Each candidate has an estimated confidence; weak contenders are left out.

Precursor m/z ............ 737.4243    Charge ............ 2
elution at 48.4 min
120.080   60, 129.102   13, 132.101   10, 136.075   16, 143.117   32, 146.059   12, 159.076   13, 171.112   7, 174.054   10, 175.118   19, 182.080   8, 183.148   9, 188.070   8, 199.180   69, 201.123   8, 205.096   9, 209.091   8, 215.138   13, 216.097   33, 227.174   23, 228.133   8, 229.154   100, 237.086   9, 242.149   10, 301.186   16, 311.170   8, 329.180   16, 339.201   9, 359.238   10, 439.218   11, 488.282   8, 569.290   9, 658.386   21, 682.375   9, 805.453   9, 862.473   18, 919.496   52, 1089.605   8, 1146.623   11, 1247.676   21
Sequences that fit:
#1 IITGGLGGFGLELAR | secure
Modified residues: none
Formula: C67H112N18O19
Calculated mass: 1472.8351 Da
Error: -0.7 ppm
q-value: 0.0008
Measured neutral mass: 1472.834 Da
Cleavage: one end was not made by the enzyme
Labelled peaks:
  199.180 a2
  120.080 Imm-F
  919.496 y9
  216.097 int(TGG)
  143.117 int(GL-CO)
  227.174 b2
  658.386 y6
  1247.676 y13
  175.118 y1
  862.473 y8
  329.180 int(ITGG)
  215.138 int(IT)
  159.076 int(TG)
  1146.623 y12
  359.238 y3
  805.453 y7
  205.096 int(GF)
  488.282 y4
  228.133 int(GGL)
  1089.605 y11
  171.112 int(GL)

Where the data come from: The digesting enzyme was trypsin. The data were collected using HCD fragmentation.